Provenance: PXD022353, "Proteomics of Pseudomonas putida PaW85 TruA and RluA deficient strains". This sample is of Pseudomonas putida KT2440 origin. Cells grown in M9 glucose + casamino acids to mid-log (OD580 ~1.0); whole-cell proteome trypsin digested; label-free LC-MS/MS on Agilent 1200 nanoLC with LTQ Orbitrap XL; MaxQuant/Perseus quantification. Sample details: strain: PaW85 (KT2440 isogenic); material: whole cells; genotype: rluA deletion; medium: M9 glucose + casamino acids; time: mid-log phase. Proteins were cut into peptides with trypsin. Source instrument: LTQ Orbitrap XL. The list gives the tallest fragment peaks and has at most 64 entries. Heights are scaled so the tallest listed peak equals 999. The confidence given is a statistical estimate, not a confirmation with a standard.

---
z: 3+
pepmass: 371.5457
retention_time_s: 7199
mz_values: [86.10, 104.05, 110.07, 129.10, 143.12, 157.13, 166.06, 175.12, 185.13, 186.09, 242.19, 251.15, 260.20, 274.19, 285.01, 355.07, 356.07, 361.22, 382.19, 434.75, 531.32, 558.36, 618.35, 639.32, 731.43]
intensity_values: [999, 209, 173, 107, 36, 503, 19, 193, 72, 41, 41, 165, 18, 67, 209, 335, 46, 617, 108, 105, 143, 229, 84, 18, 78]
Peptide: MIHLSGLSVR (high, 99%)
Modified residues: none
Monoisotopic mass: 1111.6172 Da
Mass error: -1.7 ppm
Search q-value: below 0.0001
Protein: Polysaccharide biosynthesis protein (wbpM, Q88LX2)
Residues: 578-587
Neutral mass: 1111.615 Da
Residues the ladder does not order: M1-I2
Peak labels: 86.10 -> immonium L/I; 104.05 -> immonium M; 110.07 -> immonium H; 175.12 -> y1; 251.15 -> internal IH; 274.19 -> y2; 361.22 -> y3; 382.19 -> b3; 434.75 -> y8^2; 531.32 -> y5; 618.35 -> y6; 639.32 -> b6; 731.43 -> y7